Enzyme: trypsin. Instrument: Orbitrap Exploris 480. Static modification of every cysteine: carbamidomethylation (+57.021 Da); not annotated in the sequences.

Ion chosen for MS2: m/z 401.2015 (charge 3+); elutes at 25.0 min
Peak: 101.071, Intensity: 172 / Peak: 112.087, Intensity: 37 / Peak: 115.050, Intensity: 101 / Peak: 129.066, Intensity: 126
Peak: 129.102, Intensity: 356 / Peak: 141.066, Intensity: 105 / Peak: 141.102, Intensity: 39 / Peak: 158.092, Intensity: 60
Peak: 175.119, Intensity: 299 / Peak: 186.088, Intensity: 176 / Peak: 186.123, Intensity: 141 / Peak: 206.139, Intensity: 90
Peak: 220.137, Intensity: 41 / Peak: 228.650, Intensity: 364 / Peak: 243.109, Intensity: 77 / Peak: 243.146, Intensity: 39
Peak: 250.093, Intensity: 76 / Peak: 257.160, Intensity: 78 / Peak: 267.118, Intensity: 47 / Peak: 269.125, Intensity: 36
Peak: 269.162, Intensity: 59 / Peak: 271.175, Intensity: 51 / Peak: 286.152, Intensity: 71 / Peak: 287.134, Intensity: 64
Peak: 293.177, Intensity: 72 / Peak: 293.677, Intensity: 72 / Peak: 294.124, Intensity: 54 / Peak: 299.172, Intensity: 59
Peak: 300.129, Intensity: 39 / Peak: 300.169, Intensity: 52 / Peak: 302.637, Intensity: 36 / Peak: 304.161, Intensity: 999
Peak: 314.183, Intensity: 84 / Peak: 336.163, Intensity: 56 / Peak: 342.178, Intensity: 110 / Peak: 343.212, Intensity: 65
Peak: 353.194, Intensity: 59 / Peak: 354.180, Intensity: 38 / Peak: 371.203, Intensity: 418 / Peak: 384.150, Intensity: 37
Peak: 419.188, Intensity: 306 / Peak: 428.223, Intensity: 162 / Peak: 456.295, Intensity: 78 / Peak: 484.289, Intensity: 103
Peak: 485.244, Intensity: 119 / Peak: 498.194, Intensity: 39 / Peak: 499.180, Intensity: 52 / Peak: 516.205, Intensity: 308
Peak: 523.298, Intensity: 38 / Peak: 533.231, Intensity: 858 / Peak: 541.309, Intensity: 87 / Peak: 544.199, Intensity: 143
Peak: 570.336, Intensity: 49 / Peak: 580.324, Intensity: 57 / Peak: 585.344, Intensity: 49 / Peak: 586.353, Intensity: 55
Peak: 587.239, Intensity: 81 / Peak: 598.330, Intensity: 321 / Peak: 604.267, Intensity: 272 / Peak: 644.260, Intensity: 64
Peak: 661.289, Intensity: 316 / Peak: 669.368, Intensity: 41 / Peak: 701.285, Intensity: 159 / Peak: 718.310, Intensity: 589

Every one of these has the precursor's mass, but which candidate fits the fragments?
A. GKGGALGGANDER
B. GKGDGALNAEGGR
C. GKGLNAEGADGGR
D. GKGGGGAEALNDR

A, namely GKGGALGGANDER.

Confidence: 0.98
What each peak is:
ion	m/z
GA-CO internal	101.071
imm R-NH3	112.087
GG internal	115.050
GA internal	129.066
y1-NH3	158.092
y1	175.119
AN internal	186.088
b2	186.123
GAN internal	243.109
b3	243.146
y4²⁺	267.118
y2-H2O	286.152
y2-NH3	287.134
y5-NH3²⁺	294.124
GGAL internal	299.172
GGAN internal	300.129
b4	300.169
y5²⁺	302.637
y2	304.161
KGGA internal	314.183
b5-H2O	353.194
b5-NH3	354.180
b5	371.203
y3	419.188
a6	456.295
b6	484.289
y4-NH3	516.205
b7-H2O	523.298
y4	533.231
b7	541.309
a8	570.336
b8-H2O	580.324
y5-NH3	587.239
b8	598.330
y5	604.267
y6-NH3	644.260
y6	661.289
b9	669.368
y7-NH3	701.285
y7	718.310